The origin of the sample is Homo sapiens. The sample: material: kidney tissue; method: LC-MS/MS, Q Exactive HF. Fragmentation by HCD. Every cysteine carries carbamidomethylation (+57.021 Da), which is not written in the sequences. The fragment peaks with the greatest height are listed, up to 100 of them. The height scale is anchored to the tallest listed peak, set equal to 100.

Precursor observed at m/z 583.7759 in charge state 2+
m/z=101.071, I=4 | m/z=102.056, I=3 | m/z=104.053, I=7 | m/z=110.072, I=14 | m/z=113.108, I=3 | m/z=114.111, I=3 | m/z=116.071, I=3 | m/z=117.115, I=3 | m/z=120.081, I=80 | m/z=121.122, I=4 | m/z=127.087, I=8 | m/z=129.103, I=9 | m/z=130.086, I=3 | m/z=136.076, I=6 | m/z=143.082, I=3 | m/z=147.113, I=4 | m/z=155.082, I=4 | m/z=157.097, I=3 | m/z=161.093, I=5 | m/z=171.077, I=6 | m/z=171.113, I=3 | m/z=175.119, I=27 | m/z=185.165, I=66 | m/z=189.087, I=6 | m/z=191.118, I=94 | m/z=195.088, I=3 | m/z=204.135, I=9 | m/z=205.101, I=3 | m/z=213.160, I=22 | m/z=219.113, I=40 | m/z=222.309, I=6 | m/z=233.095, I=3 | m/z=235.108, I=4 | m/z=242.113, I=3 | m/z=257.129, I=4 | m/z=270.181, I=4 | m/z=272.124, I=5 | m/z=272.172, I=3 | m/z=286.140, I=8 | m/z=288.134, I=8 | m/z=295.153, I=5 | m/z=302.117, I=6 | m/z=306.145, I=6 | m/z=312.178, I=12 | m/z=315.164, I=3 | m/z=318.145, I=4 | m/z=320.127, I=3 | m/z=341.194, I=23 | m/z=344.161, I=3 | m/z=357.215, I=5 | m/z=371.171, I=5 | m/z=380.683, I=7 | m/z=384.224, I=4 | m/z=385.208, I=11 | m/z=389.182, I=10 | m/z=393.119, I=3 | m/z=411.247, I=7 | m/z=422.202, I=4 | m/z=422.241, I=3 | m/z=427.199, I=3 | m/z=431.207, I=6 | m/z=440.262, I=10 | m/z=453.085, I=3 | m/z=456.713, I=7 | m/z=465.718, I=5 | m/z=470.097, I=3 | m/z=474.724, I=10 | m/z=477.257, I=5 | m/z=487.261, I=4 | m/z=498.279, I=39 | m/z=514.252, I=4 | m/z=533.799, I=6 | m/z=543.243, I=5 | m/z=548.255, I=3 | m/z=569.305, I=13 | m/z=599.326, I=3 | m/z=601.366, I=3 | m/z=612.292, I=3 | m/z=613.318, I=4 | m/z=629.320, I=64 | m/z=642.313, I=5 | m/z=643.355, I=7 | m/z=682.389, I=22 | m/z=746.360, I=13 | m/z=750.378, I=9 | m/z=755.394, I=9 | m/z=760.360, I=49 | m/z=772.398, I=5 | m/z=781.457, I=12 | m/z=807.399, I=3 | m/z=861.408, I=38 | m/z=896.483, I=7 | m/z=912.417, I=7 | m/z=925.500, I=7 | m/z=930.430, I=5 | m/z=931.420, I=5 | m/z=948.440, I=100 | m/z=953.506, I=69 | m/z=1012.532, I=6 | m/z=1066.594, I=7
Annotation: 104.053 imm. M, 110.072 imm. H, 120.081 imm. F, 161.093 int ST-CO, 171.077 int ST-H2O, 175.119 y1, 189.087 int ST, 191.118 a2, 205.101 int TM-CO, 219.113 b2, 233.095 int TM, 235.108 int FS, 288.134 b3-H2O, 295.153 y2-NH3, 302.117 int STM-H2O, 306.145 b3, 312.178 y2, 315.164 y5++, 320.127 int STM, 380.683 y6++, 389.182 b4-H2O, 411.247 y3, 422.202 y7-H2O++, 431.207 y7++, 465.718 y8-H2O++, 474.724 y8++, 498.279 y4, 548.255 y9++, 612.292 y5-NH3, 629.320 y5, 760.360 y6, 861.408 y7, 930.430 y8-H2O, 931.420 y8-NH3, 948.440 y8
Call: AFSTMMSVHR
ID confidence: 99%
Not ruled out: none close
Mods: none
Chemical formula: C49H79N15O14S2
Mass error: +0.0 ppm
Explained intensity: 57%
Bond coverage: 9 of 9